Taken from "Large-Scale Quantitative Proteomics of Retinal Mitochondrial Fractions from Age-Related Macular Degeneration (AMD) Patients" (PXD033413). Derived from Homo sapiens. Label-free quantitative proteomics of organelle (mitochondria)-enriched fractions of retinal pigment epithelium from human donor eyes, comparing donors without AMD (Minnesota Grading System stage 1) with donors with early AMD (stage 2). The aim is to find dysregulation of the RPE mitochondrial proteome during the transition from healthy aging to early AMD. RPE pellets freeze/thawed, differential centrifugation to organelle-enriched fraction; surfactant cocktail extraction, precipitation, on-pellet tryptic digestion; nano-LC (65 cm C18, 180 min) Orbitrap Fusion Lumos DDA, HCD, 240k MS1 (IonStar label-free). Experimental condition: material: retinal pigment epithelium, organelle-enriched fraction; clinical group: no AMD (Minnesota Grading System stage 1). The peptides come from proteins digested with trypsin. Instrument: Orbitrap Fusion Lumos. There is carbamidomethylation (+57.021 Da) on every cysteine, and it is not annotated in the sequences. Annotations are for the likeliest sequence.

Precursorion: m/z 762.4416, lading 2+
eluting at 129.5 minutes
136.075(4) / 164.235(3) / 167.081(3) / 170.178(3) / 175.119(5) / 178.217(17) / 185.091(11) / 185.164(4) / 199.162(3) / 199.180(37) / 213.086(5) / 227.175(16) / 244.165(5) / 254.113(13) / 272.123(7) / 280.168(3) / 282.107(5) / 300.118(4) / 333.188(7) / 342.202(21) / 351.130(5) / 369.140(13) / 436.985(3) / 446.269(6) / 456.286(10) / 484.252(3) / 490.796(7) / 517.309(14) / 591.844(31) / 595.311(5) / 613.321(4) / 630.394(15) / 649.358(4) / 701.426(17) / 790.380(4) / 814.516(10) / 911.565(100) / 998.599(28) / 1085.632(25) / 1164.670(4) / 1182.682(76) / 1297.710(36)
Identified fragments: 175.119: y1 +R; 333.188: y3 +SA; 446.269: y4 +L; 517.309: y5 +A; 630.394: y6 +L; 701.426: y7 +A; 814.516: y8 +L; 911.565: y9 +P; 456.286: y9^2; 998.599: y10 +S; 1085.632: y11 +S; 1182.682: y12 +P; 591.844: y12^2; 1297.710: y13 +D; 649.358: y13^2; 227.175: b2 +LL; 342.202: b3 +D; 613.321: b6 +PSS; 490.796: y10-H2O^2; 1164.670: y12-H2O; 595.311: b6-H2O; 199.180: a2; 167.081: PS-H2O internal; 185.091: PS internal; 213.086: DP internal; 254.113: PSS-H2O internal; 272.123: PSS internal; 282.107: DPS-H2O internal; 300.118: DPS internal
Candidates, best first:
1) LLDPSSPLALALSAR, very strong, 99%
Elemental formula: C68H118N18O21 | Intensity explained: 88% | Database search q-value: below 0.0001 | Protein match: SH3 and multiple ankyrin repeat domains protein 2 (SHANK2, Q9UPX8) | Precursor neutral mass: 1522.869 Da | Residues the ladder does not order: S13-A14